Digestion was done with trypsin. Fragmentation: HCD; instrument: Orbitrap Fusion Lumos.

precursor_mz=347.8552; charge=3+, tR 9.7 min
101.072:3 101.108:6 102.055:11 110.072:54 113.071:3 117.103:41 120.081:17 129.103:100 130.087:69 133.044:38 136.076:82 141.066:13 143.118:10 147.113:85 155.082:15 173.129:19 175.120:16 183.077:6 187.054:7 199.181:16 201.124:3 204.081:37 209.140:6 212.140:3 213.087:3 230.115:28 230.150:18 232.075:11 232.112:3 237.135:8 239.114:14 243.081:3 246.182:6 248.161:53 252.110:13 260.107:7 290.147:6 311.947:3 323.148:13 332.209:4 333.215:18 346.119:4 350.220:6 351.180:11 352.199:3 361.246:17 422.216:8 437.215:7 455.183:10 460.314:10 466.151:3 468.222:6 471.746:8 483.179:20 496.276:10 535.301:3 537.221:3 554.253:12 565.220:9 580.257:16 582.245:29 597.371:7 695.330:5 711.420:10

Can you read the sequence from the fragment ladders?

Precursor (3+) at m/z 347.8552: neutral mass 1040.544 Da.

With water plus a proton (19.018) as the starting point, the y ladder from the C-terminus reads:
y1 147.113: +128.095 = K
y2 248.161: +101.048 = T
y3 361.246: +113.085 = L/I
y4 460.314: +99.068 = V
y5 597.371: +137.057 = H
y6 711.420: +114.049 = N
Taking the last y ion from MH+ leaves 330.13 = a gap of unknown composition

b ladder as read from the N-terminus, with a proton (1.007) as the base:
b2 260.107: +259.100 = a gap that could be C(+57.02) + V, or M + Q
b ion 582.245: +322.138 = a gap of unknown composition

Across the two ladders, b 260.107 to the complement of y 711.420: 71.03 = A

Reading, N- to C-terminus: {259.100}ANHVLTK (unresolved stretches are given as masses). Each L may be isoleucine.

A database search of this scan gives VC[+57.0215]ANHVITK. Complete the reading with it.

VC[+57.0215] accounts for the 259.100 gap (calc. 259.099).
Its calculated mass is 1040.544 Da, and the precursor gives 1040.544.

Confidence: secure, 99%
Explained peaks:
immonium K: 101.108
immonium H: 110.072
y1-H2O: 129.103
y1-NH3: 130.087
immonium C(cam): 133.044
y1: 147.113
y2-H2O: 230.150
a2: 232.112
y2: 248.161
b2: 260.107
int. ANH: 323.148
int. C[+57.0215]AN: 346.119
int. HVI: 350.220
int. NHV: 351.180
y3: 361.246
int. ANHV: 422.216
y4: 460.314
y8++: 471.746
int. C[+57.0215]ANH: 483.179
a5: 554.253
b5-NH3: 565.220
b5: 582.245
y5: 597.371
y6: 711.420